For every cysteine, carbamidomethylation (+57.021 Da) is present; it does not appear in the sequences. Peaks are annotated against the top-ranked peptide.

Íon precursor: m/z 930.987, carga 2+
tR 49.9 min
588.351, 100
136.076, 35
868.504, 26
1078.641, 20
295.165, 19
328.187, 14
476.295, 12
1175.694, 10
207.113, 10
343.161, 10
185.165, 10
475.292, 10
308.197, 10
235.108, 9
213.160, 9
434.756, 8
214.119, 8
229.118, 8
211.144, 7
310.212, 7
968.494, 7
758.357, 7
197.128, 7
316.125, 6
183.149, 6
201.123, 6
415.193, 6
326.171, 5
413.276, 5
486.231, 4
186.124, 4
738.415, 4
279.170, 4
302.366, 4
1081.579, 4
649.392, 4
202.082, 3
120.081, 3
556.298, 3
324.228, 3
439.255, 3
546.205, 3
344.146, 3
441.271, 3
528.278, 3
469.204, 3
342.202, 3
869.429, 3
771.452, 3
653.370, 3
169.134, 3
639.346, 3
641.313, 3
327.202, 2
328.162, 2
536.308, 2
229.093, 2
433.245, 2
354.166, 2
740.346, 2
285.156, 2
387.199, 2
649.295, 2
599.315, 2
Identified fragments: 136.076 = immonium Y | 185.165 = a2 | 213.160 = b2 | 285.156 = int. NVA | 295.165 = y2 | 316.125 = int. SNN | 324.228 = int. PII | 326.171 = int. DPI | 328.162 = int. NNV | 328.187 = b3 | 344.146 = int. DID | 413.276 = a4 | 415.193 = int. SNNV | 439.255 = int. DPII | 441.271 = b4 | 556.298 = b5 | 639.346 = int. PIISNN | 740.346 = b7-H2O | 758.357 = b7 | 968.494 = b9 | 1081.579 = b10
Best match: LVDIDSDPIISNNVAYL
How sure: confident
Mods: none
Calculated mass: 1859.9517 Da
Cleavages seen: 8 of 16
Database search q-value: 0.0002
Organism: Legionella pneumophila
Measured neutral mass: 1859.959 Da
Residues whose order the peaks leave open: L1-V2, S6-D7, P8-I9, S11-A15, Y16-L17

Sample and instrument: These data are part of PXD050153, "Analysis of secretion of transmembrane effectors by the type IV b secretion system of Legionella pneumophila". Taxon: Legionella pneumophila. Protein digestion was performed with trypsin. Instrument and fragmentation method: Q Exactive, HCD.